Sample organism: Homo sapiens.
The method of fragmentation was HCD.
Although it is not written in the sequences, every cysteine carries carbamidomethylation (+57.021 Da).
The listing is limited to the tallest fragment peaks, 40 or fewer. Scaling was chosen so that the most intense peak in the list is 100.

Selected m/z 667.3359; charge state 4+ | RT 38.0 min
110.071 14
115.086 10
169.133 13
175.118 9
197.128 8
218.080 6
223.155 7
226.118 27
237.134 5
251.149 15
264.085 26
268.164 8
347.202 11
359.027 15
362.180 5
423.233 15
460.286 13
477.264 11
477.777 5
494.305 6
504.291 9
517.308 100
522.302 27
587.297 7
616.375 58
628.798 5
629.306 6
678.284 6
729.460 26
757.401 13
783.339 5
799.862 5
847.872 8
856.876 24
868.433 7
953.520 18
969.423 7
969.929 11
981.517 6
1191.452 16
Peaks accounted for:
ion	m/z
y5+	517.308
y6+	616.375
b5+	522.302
internal PQ	226.118
y7+	729.460
b16++	856.876
b4+	423.233
internal IH	251.149
immonium H	110.071
y4+	460.286
internal VP-CO	169.133
b18++ isotope	969.929
y3+	347.202
y1+	175.118
b5-H2O+	504.291
internal VP	197.128
b3-H2O+	268.164
b16-H2O++	847.872
b18++	969.423
internal IH-CO	223.155
a5+	494.305
internal PAQHED	678.284
b12++	628.798
internal HV	237.134
Ranking:
#1 ATIHVPAQHEDGPEDDPQLVGITAR, 0.90
Mods: none
Molecular formula: C114H180N34O40
Calculated mass: 2665.3096 Da
Matched intensity: 73%
Bond coverage: 10 of 24
Protein match: Porphobilinogen deaminase (HMBS, P08397)
Protein positions: 297-321
Neutral mass: 2665.314 Da
Stretches of unproven order: A1-H4, P6-G12, P13-D16, P17-Q18, T23-A24